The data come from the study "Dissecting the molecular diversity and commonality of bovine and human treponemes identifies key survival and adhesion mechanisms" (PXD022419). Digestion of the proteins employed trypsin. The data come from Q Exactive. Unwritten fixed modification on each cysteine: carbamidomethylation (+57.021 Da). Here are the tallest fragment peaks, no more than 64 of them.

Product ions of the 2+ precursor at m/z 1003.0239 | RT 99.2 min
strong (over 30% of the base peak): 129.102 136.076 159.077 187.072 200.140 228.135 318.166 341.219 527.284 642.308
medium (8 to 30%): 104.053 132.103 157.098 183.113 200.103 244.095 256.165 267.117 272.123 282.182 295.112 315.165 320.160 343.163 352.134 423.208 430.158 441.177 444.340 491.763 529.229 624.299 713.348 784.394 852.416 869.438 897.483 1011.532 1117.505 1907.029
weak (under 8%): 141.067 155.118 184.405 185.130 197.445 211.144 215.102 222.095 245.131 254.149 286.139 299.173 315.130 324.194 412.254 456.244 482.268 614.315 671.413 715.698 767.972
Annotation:
m/z 132.103: y1+
m/z 318.166: y3+
m/z 228.135: b2+
m/z 341.219: b3+
m/z 456.244: b4+
m/z 642.308: b6+
m/z 869.438: b8+
m/z 185.130: y2-H2O+
m/z 324.194: b3-NH3+
m/z 624.299: b6-H2O+
m/z 852.416: b8-NH3+
m/z 200.140: a2+
m/z 614.315: a6+
m/z 256.165: int LAA
m/z 272.123: int GVD
m/z 286.139: int VDA
m/z 299.173: int AQV
m/z 315.130: int DAQ
m/z 320.160: int YGV
m/z 343.163: int GVDA
m/z 352.134: int MYG
m/z 412.254: int AQVL
m/z 430.158: int DDAQ
m/z 104.053: immonium M
m/z 136.076: immonium Y
Top hit: NLIDDAQVLAALMYGVDAL
Confidence in the match: 90%
Calculated mass: 2004.0238 Da | Bonds covered: 7 of 18 | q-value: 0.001 | From protein: ArgE/DapE family peptidase (HMPREF9195_02074, A0AA87TE75) | Location: 393-411 | Order not fixed by the main ion series: N1-L2, D5-A6, Q7-V8, L9-V16, D17-A18